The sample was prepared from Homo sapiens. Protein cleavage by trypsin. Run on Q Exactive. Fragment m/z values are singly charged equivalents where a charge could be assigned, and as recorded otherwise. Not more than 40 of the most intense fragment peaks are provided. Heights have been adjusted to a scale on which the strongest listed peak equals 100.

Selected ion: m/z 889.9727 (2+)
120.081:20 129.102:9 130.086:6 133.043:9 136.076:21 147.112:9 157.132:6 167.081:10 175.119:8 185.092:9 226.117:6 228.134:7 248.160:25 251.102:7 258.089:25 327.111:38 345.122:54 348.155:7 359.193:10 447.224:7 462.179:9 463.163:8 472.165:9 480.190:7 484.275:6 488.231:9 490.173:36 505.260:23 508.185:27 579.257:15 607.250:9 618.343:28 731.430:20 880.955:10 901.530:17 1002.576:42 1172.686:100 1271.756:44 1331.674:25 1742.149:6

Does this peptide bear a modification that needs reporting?
Yes, this peptide carries carbamidomethylation on C1.

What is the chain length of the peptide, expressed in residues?
16 residues.

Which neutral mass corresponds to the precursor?
Subtract 1.00728 from the m/z and multiply the result by 2: 1777.931 Da.

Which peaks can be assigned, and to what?
147.112 = y1 +K; 248.160 = y2 +T; 505.260 = y4 +QE; 618.343 = y5 +L; 731.430 = y6 +L; 901.530 = y8 +GI; 1002.576 = y9 +T; 1172.686 = y11 +GI; 1271.756 = y12 +V; 258.089 = b2 +C(cam)P; 345.122 = b3 +S; 508.185 = b4 +Y; 607.250 = b5 +V; 129.102 = y1-H2O; 130.086 = y1-NH3; 359.193 = y3-H2O; 488.231 = y4-NH3; 327.111 = b3-H2O; 490.173 = b4-H2O; 133.043 = a1; 480.190 = a4; 579.257 = a5; 880.955 = parent-H2O++; 167.081 = int(PS-H2O); 185.092 = int(PS); 251.102 = int(SY); 348.155 = int(PSY); 447.224 = int(PSYV); 484.275 = int(LLQE); 136.076 = Y immonium

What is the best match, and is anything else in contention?
C(cam)PSYVGITGILLQETK
Estimated confidence: very high, 99%

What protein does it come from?
Ribonuclease P protein subunit p29 (POP4, O95707), residues 147 to 162.

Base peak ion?
The peak at m/z 1172.686 is y11: the last 11 residues (GITGILLQETK), charge 1+.